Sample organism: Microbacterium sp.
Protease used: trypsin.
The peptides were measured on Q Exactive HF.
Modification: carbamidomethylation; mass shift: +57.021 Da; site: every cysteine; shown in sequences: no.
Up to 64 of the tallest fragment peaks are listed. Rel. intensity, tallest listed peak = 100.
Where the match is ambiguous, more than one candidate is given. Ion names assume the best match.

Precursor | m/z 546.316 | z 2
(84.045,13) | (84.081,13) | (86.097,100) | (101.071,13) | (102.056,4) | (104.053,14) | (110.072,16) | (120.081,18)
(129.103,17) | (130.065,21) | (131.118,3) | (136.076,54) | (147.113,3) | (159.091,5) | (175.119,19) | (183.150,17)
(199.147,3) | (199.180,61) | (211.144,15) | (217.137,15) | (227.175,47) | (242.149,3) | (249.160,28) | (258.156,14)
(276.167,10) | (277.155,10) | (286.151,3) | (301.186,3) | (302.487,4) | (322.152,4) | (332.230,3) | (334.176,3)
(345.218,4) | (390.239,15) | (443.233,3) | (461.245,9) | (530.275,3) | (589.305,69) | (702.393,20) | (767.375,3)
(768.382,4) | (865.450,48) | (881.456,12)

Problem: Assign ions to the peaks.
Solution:
175.119 y1 +R
461.245 y5
589.305 y7 +GA
702.393 y8 +I
865.450 y9 +Y
227.175 b2 +LI
390.239 b3 +Y
286.151 y3-NH3
443.233 y5-H2O
199.180 a2
242.149 internal-IGA
249.160 internal-IY-CO
277.155 internal-IY
334.176 internal-YIG
86.097 immonium L/I
136.076 immonium Y

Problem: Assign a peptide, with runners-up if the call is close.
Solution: LIYIGAGTAGR
How sure: 0.99
Alternative assignments: n/a

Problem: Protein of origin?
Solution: N-acetylmuramic acid 6-phosphate etherase (murQ, A0AAD3X3Q7, Microbacterium maritypicum), residues 77 to 87; it is shared, with other genes numbering 1.

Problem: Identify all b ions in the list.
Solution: b2 and b3.

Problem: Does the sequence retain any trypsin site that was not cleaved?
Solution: It has none.

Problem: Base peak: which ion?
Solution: The annotation at m/z 86.097 is immonium L/I, which stands for the immonium ion of leucine or isoleucine.